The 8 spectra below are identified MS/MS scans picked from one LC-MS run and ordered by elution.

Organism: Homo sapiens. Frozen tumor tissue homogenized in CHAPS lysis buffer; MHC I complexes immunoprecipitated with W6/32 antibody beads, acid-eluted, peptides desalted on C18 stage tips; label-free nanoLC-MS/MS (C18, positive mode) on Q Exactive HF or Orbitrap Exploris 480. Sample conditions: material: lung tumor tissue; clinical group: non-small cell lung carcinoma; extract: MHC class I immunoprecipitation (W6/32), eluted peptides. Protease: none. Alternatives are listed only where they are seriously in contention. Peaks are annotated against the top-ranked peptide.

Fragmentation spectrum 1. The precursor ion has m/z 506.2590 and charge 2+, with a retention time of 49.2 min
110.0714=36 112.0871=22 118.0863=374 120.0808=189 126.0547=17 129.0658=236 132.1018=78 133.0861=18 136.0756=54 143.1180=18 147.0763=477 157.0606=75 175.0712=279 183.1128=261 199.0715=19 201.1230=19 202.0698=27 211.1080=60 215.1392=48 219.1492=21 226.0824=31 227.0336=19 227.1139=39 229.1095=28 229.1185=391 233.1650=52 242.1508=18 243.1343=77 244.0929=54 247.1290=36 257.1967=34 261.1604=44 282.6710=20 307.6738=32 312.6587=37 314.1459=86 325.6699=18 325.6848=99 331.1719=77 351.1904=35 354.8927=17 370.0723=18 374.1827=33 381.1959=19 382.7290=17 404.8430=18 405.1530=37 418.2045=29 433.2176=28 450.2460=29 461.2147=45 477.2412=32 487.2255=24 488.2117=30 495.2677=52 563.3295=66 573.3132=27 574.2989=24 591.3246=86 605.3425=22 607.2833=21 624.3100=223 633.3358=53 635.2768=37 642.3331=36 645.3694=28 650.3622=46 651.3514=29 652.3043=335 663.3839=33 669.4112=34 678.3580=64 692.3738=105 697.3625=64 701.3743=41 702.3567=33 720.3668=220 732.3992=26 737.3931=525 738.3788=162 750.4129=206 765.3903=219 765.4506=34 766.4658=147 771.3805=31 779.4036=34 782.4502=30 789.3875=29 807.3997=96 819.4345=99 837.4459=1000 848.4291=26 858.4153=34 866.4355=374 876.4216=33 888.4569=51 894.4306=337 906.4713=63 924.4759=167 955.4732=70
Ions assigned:
118.09,y1
247.13,y2
663.38,y5
750.41,y6
837.45,y7
924.48,y8
175.07,b2
652.30,b6
765.39,b7
894.43,b8
229.12,y2-H2O
645.37,y5-H2O
732.40,y6-H2O
819.43,y7-H2O
906.47,y8-H2O
157.06,b2-H2O
244.09,b3-H2O
487.23,b5-H2O
488.21,b5-NH3
635.28,b6-NH3
876.42,b8-H2O
147.08,a2
624.31,a6
737.39,a7
866.44,a8
215.14,LE-CO internal
233.17,FL-CO internal
243.13,LE internal
261.16,FL internal
331.17,SSR internal
418.20,SSSR internal
112.09,immonium R-NH3
120.08,immonium F
Call: SSSSRFLEV (confident)

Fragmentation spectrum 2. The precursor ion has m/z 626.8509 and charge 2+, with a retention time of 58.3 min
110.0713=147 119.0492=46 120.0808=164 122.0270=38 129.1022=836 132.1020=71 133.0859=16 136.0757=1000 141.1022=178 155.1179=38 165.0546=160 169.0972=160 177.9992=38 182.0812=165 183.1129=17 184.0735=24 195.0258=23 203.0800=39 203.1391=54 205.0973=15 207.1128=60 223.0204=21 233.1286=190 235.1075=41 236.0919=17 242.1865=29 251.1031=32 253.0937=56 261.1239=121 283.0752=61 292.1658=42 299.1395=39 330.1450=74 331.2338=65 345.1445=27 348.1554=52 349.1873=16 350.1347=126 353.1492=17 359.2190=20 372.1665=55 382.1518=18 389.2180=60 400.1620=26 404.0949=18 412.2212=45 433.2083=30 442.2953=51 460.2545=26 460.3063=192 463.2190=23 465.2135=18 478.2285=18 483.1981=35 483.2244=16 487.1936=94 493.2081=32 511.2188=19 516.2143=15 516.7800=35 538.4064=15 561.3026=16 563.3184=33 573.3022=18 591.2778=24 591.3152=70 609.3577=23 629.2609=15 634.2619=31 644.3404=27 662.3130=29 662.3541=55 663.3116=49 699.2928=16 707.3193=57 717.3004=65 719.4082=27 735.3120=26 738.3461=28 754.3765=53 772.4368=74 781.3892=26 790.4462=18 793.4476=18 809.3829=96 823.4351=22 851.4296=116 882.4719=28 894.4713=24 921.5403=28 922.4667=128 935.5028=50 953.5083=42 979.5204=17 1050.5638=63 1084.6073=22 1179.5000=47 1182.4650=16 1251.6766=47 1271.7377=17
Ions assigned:
132.10,y1
203.14,y2
331.23,y3
793.45,y7
921.54,y8
1084.61,y9
169.10,b2
460.25,b4
662.31,b6
809.38,b7
922.47,b8
1050.56,b9
561.30,b10²⁺
516.78,b9-H2O²⁺
141.10,a2
781.39,a7
894.47,a8
350.13,SDF internal
389.22,PYK internal
463.22,SDFL internal
478.23,KSDF internal
591.28,PYKSD internal
738.35,PYKSDF internal
120.08,immonium F
136.08,immonium Y
Call: APYKSDFLKAL (confident)

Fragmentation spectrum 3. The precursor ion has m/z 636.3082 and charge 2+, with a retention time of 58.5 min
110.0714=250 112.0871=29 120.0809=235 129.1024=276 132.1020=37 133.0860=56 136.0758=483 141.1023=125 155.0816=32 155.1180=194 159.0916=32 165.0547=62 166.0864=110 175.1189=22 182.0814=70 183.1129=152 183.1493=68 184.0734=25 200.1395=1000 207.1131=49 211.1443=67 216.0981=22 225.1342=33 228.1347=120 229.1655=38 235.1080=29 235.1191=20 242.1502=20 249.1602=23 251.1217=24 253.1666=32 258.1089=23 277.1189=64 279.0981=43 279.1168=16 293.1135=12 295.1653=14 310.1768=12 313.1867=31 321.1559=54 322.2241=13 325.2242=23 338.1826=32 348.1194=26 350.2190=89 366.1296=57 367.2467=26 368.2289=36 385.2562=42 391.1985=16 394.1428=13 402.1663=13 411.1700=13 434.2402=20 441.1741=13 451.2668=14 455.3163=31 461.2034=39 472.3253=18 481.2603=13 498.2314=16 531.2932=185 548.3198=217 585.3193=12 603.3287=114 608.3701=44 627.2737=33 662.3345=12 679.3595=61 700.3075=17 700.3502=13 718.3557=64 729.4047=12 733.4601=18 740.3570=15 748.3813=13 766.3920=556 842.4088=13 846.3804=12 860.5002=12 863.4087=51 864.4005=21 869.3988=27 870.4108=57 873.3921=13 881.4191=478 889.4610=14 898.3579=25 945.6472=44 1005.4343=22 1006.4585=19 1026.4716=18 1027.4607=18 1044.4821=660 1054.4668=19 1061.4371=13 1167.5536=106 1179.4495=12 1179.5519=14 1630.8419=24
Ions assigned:
182.08,y1
338.18,y2
451.27,y3
548.32,y4
679.36,y5
766.39,y6
881.42,y7
1044.48,y8
228.13,b2
391.20,b3
321.16,y2-NH3
434.24,y3-NH3
531.29,y4-NH3
662.33,y5-NH3
748.38,y6-H2O
863.41,y7-H2O
864.40,y7-NH3
1026.47,y8-H2O
1027.46,y8-NH3
200.14,a2
183.15,PL-CO internal
211.14,PL internal
279.10,YD internal
348.12,YDS-H2O internal
366.13,YDS internal
367.25,PLR internal
112.09,immonium R-NH3
136.08,immonium Y
Call: NIYDSMPLRY (confident)

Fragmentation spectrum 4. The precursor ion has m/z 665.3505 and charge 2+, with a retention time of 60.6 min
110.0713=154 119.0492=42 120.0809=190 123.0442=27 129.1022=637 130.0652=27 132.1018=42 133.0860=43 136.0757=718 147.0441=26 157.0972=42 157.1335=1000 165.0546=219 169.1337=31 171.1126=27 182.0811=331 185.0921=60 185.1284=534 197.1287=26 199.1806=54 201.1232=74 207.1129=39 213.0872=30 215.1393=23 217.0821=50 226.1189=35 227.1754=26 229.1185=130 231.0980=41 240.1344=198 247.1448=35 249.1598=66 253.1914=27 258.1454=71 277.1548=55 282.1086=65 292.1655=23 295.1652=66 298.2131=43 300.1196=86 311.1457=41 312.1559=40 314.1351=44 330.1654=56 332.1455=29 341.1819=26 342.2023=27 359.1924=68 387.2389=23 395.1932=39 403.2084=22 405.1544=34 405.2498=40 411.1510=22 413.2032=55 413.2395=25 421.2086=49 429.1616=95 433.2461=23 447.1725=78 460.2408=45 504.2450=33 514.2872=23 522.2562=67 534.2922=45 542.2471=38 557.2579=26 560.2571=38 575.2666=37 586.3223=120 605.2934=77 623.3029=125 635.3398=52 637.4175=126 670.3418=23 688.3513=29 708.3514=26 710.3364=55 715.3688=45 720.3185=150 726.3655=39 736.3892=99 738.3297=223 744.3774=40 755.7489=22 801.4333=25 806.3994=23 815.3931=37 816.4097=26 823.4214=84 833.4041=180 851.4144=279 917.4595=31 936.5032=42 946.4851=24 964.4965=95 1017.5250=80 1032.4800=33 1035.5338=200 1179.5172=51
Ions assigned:
182.08,y1
295.17,y2
586.32,y4
715.37,y5
816.41,y6
917.46,y7
1032.48,y8
185.13,b2
298.21,b3
413.24,b4
514.29,b5
744.38,b7
1035.53,b9
277.15,y2-H2O
726.37,b7-H2O
1017.53,b9-H2O
157.13,a2
312.16,LDT-H2O internal
314.14,TTE-H2O internal
330.17,LDT internal
332.15,TTE internal
341.18,TEK-H2O internal
342.20,LLD internal
359.19,TEK internal
405.25,KYL internal
421.21,EKY internal
447.17,DTTE internal
460.24,TTEK internal
522.26,TEKY internal
534.29,EKYL internal
136.08,immonium Y
Call: ALLDTTEKYLY (confident)

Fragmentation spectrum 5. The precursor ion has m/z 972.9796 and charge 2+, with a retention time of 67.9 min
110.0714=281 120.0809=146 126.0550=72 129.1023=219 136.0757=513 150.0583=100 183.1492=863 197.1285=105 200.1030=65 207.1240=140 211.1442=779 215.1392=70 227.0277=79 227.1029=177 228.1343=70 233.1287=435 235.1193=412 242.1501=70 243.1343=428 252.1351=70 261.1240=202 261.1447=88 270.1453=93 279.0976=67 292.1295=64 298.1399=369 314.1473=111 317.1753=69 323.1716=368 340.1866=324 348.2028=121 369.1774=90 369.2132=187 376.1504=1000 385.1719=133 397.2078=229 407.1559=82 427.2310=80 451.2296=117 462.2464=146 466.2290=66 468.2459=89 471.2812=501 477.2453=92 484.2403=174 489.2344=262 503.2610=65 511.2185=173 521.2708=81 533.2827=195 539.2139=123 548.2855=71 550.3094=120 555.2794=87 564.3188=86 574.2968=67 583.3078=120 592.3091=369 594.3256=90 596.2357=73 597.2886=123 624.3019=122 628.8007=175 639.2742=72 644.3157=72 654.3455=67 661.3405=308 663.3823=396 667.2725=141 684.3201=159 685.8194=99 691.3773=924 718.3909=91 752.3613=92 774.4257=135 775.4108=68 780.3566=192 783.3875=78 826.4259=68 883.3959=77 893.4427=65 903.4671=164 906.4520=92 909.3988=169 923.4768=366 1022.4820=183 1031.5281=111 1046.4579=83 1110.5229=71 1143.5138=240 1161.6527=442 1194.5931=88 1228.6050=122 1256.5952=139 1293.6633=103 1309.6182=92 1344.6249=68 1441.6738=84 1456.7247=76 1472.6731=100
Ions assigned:
150.06,y1
826.43,y7
923.48,y8
583.31,y10²⁺
1293.66,y12
1456.72,y13
211.14,b2
489.23,b4
780.36,b7
893.44,b8
1022.48,b9
1256.60,b11
628.80,b11²⁺
906.45,y8-NH3
574.30,y10-H2O²⁺
183.15,a2
752.36,a7
1228.61,a11
242.15,GAL internal
292.13,YGA internal
314.15,NAQ internal
340.19,LEP internal
348.20,PHI internal
376.15,PYD internal
407.16,DYGA internal
427.23,INAQ internal
462.25,PHIN internal
477.25,LEPH internal
533.28,PHINA internal
539.21,PYDY internal
596.24,PYDYG internal
661.34,PHINAQ internal
667.27,PYDYGA internal
110.07,immonium H
136.08,immonium Y
Call: LPYDYGALEPHINAQIM (confident)

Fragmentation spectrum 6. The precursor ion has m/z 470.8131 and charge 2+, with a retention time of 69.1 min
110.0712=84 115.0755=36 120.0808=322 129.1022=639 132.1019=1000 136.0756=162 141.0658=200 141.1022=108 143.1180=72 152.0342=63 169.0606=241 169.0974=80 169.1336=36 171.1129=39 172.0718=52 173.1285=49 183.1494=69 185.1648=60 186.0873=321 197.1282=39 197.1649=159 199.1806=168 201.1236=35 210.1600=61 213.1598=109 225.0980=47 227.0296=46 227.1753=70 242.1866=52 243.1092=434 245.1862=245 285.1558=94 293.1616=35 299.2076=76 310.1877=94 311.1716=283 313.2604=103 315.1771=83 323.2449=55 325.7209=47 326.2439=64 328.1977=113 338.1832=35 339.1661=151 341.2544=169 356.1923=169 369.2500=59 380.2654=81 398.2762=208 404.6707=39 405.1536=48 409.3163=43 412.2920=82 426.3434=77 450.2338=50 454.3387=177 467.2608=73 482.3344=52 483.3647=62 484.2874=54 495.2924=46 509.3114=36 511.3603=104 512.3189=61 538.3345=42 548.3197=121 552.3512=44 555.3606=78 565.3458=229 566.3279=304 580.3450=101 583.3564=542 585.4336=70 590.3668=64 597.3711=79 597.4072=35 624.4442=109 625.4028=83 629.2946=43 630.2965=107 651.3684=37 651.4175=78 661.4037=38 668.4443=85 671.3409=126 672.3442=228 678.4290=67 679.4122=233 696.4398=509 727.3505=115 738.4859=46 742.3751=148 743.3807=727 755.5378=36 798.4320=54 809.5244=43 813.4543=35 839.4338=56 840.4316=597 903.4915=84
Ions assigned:
132.10,y1
245.19,y2
585.43,y5
755.54,y7
186.09,b2
243.11,b3
356.19,b4
484.29,b5
583.36,b6
696.44,b7
809.52,b8
227.18,y2-H2O
169.06,b2-NH3
225.10,b3-H2O
338.18,b4-H2O
339.17,b4-NH3
467.26,b5-NH3
565.35,b6-H2O
566.33,b6-NH3
678.43,b7-H2O
679.41,b7-NH3
328.20,a4
555.36,a6
668.44,a7
285.16,NGI internal
299.21,GIK internal
326.24,VLL internal
341.25,IKV internal
398.28,GIKV internal
454.34,IKVL internal
Call: ANGIKVLLI (confident)

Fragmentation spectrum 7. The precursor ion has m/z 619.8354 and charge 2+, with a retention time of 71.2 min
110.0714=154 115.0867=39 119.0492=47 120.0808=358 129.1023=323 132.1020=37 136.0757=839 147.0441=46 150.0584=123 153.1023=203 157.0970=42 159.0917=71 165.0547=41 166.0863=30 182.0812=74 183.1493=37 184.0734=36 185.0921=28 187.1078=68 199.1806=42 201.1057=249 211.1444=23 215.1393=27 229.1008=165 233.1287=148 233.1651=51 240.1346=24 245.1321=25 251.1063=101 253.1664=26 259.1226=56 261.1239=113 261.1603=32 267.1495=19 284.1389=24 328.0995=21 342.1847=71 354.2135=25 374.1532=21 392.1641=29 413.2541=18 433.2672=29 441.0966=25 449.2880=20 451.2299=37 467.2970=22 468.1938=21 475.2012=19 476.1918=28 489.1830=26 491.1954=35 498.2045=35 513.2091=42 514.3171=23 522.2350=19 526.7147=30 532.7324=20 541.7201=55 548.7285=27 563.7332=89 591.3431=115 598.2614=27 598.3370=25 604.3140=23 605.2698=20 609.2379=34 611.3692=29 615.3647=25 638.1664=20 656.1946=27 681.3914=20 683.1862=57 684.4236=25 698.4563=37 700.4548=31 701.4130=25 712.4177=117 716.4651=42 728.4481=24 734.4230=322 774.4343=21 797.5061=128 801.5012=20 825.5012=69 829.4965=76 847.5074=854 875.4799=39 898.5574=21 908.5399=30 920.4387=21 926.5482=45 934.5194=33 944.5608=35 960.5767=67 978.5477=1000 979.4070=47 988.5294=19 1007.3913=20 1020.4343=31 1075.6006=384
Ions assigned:
150.06,y1
251.11,y2
734.42,y6
847.51,y7
978.55,y8
1075.60,y9
261.12,b2
392.16,b3
774.43,b6
875.48,b7
604.31,y5-NH3
829.50,y7-H2O
374.15,b3-H2O
233.13,a2
201.11,PM-CO internal
215.14,TI internal
229.10,PM internal
245.13,ML internal
342.18,PML internal
514.32,MLIR internal
611.37,PMLIR internal
712.42,PMLIRT internal
136.08,immonium Y
Call: YPMLIRTITM (confident)

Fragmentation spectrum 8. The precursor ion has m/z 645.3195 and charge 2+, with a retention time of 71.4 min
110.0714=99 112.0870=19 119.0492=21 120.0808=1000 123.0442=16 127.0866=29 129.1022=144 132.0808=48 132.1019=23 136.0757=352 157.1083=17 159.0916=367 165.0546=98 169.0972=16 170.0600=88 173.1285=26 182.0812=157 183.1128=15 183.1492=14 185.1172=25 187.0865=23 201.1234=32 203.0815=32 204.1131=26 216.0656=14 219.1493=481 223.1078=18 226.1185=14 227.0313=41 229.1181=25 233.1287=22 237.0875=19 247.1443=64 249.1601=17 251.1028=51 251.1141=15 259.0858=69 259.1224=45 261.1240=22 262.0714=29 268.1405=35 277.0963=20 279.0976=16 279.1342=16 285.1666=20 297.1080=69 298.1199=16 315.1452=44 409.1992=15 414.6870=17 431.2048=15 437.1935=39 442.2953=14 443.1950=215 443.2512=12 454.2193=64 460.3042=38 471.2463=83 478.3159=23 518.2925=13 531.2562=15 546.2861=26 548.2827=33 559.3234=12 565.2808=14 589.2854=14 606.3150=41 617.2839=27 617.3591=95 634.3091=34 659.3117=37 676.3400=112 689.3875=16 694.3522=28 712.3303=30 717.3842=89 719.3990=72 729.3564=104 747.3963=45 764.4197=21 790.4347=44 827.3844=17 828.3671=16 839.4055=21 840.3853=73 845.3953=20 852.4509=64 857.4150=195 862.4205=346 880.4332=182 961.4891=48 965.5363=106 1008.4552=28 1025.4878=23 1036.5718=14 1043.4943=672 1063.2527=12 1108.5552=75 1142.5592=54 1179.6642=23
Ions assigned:
182.08,y1
297.11,y2
729.36,y5
857.42,y6
1043.49,y7
1142.56,y8
247.14,b2
717.38,b5
1108.56,b8
279.10,y2-H2O
712.33,y5-NH3
839.41,y6-H2O
840.39,y6-NH3
1025.49,y7-H2O
219.15,a2
689.39,a5
201.12,LD-CO internal
229.12,LD internal
285.17,QR internal
315.15,WQ internal
471.25,WQR internal
548.28,RYLD internal
634.31,WQRY internal
112.09,immonium R-NH3
120.08,immonium F
136.08,immonium Y
159.09,immonium W
Call: FVWQRYLDY (confident)